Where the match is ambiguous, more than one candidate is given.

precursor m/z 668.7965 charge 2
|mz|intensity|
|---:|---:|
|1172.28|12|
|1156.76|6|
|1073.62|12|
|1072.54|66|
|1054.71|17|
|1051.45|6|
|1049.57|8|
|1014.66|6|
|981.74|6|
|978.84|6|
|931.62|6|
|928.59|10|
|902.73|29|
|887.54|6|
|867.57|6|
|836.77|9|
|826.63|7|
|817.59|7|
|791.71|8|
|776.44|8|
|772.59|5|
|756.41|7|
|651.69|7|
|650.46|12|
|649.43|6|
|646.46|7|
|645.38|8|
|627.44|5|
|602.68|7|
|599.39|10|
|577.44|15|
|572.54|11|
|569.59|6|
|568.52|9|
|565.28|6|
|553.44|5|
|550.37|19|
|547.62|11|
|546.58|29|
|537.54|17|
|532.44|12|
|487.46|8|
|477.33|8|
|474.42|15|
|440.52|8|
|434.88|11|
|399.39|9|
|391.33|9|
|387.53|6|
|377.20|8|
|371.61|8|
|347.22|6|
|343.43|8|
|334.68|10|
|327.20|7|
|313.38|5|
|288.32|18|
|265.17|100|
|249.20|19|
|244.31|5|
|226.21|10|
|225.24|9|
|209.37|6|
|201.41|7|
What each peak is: {"265.17": "y2 +VF", "546.58": "y5 +HGS", "902.73": "y8 +DLQ", "1049.57": "y9 +M(+15.99)", "288.32": "b3 +GET", "550.37": "b5 +M(+15.99)D", "791.71": "b7 +LQ", "928.59": "b8 +H", "1072.54": "b10 +GS", "391.33": "y4-H2O", "532.44": "b5-H2O", "645.38": "b6-H2O", "1054.71": "b10-H2O", "547.62": "y5 isotope", "1073.62": "b10 isotope"}
Top hit: GETM(+15.99)DLQHGSVF
Reliability: 0.95
PTMs: oxidation on M4
Molecular formula: C56H85N15O21S
Calculated monoisotopic mass: 1335.5765 Da
Precursor error: +1.4 ppm
Backbone bonds with an ion: 6 of 11
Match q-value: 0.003
Species: Mus musculus
Precursor neutral mass: 1335.578 Da
Order not fixed by the main ion series: G1-T3, L6-Q7, G9-S10, V11-F12

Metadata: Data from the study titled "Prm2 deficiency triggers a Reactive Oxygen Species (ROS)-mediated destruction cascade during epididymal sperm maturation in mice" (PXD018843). The analysed material came from Mus musculus. Proteolysis: trypsin. MS/MS on LTQ Orbitrap Elite, fragmentation by CID. MS2 resolution: low (0.5 m/z tolerance).